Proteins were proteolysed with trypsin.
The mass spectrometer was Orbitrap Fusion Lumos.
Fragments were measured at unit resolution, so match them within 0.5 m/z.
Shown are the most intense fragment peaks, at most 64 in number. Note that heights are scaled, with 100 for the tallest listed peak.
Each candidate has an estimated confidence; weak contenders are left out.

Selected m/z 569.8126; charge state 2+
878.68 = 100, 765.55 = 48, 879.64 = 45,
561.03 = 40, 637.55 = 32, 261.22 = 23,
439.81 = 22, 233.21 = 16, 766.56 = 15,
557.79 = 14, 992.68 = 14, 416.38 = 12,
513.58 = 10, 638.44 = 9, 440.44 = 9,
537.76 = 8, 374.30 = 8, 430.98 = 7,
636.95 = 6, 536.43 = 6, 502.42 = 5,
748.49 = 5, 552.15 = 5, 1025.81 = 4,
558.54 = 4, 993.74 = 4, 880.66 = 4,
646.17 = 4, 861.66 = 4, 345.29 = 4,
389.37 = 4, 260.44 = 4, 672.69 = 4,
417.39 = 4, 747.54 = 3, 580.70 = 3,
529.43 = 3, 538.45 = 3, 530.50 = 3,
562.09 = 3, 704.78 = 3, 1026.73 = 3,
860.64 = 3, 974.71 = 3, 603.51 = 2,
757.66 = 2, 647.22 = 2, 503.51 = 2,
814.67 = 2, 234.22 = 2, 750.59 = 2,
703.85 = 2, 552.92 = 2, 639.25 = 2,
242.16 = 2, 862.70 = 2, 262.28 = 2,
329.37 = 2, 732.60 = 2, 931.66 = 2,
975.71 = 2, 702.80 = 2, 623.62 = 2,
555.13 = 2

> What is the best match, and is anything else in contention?
1) LFIQTM[Oxidation]EIK (confidence 0.99)

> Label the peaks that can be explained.
233.21 -> a2 | 260.44 -> y2 | 261.22 -> b2 | 374.30 -> b3 | 389.37 -> y3 | 439.81 -> y7²⁺ | 502.42 -> b4 | 503.51 -> b4 13C | 513.58 -> y8²⁺ | 536.43 -> y4 | 561.03 -> p-H2O²⁺ | 603.51 -> b5 | 637.55 -> y5 | 638.44 -> y5 13C | 747.54 -> y6-H2O | 748.49 -> y6-NH3 | 750.59 -> b6 | 765.55 -> y6 | 766.56 -> y6 13C | 860.64 -> y7-H2O | 878.68 -> y7 | 974.71 -> b8-H2O | 992.68 -> b8 | 993.74 -> b8 13C | 1025.81 -> y8 | 1026.73 -> y8 13C

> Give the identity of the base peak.
The peak at m/z 878.68 comes from y7, that is, the last 7 residues (IQTMEIK), charge 1+.

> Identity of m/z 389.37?
m/z 389.37: y3, the last 3 residues (EIK), charge 1+.